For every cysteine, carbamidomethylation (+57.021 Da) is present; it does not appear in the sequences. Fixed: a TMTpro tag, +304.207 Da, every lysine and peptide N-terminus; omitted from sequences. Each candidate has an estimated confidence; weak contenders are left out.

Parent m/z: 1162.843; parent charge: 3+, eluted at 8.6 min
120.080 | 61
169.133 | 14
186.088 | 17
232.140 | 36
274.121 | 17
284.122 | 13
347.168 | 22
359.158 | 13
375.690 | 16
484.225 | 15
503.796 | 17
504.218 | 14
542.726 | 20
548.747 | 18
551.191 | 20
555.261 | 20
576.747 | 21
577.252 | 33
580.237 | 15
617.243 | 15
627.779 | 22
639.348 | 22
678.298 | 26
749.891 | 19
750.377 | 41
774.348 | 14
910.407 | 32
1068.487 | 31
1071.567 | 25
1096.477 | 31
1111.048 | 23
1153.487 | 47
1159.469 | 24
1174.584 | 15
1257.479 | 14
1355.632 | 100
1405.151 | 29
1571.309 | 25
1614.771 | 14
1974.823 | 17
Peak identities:
ion	m/z
y2 +GR	232.140
y3 +D	347.168
y4 +H	484.225
y10	1159.469
y10++	580.237
y12++ +PV	678.298
y18	1974.823
b4	750.377
b5 +C	910.407
b7 +DA	1096.477
b8 +G	1153.487
y9-H2O++	542.726
Imm-F	120.080
Rank 1: EGCVCDAGFVLSGDTCVPVGQCGCLHDGR
Conf.: 90%
Elemental formula: C135[13C]7H225N41[15N]2O49S5 | Calculated monoisotopic mass: 3485.5215 Da | Intensity explained: 39% | Cleavages seen: 10 of 28 | Neutral mass: 3485.507 Da | Order not fixed by the main ion series: E1-V4, D6-A7, F9-L11, S12-V17, P18-V19, G20-L25, G28-R29

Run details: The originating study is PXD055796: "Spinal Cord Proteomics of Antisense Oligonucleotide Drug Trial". This one is from Homo sapiens. Recorded for this sample: run type: fraction series; material: spinal cord tissue; extract: high-pH reversed-phase peptide fraction; fraction: 56. Enzyme: trypsin. Instrument: Orbitrap Astral, HCD.